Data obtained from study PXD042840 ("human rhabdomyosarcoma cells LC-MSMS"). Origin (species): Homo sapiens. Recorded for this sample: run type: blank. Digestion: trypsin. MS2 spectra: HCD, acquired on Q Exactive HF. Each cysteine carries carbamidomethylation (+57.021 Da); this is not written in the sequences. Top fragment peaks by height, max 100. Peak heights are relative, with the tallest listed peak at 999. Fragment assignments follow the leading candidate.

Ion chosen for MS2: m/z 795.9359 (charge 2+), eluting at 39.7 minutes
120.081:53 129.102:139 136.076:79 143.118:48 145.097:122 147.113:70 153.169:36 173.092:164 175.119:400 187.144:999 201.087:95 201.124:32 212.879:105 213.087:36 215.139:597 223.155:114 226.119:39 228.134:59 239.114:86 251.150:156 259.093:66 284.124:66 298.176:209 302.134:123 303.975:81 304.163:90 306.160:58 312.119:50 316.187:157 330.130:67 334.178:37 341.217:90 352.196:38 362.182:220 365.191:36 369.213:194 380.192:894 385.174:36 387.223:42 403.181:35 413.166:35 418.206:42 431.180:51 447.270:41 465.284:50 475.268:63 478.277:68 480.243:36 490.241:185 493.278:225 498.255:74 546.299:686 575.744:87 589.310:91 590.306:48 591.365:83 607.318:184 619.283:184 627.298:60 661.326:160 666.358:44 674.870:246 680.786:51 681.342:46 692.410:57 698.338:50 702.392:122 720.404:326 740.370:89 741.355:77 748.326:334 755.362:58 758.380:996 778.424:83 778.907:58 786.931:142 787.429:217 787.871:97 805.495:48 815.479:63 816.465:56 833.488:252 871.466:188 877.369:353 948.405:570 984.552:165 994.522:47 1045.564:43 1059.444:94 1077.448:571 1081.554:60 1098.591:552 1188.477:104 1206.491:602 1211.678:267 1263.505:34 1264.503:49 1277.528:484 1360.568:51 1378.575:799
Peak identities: y1 +R = 175.119, y3 +QD = 418.206, y4 +K = 546.299, y5 +N[Deamidated] = 661.326, y6 +P = 758.380, y7 +I = 871.466, y8 +L = 984.552, y9 +N = 1098.591, y10 +I = 1211.678, y11^2 +H = 674.870, b3 +ELH = 380.192, b4 +I = 493.278, b5 +N = 607.318, b6 +L = 720.404, b7 +I = 833.488, b9 +PN[Deamidated] = 1045.564, y6-H2O = 740.370, y6-NH3 = 741.355, y9-NH3 = 1081.554, y11-NH3^2 = 666.358, b3-H2O = 362.182, b4-H2O = 475.268, b5-H2O = 589.310, b6-H2O = 702.392, b7-H2O = 815.479, b7-NH3 = 816.465, a2 = 215.139, a3 = 352.196, a4 = 465.284, a6 = 692.410, a7 = 805.495, precursor-H2O^2 = 786.931, int PN[Deamidated] = 213.087, int LH-CO = 223.155, int IN = 228.134, int LH = 251.150, int INL = 341.217, int HIN = 365.191, int LHIN = 478.277, precursor-H2O^2+i = 787.429
Peptide: ELHINLIPN[Deamidated]KQDR - 0.99
Chemical formula: C69H115N21O22
Precursor error: +2.9 ppm
Backbone bonds with an ion: 10 of 12
Taxon: Homo sapiens
Order not fixed by the main ion series: E1-L2, Q11-D12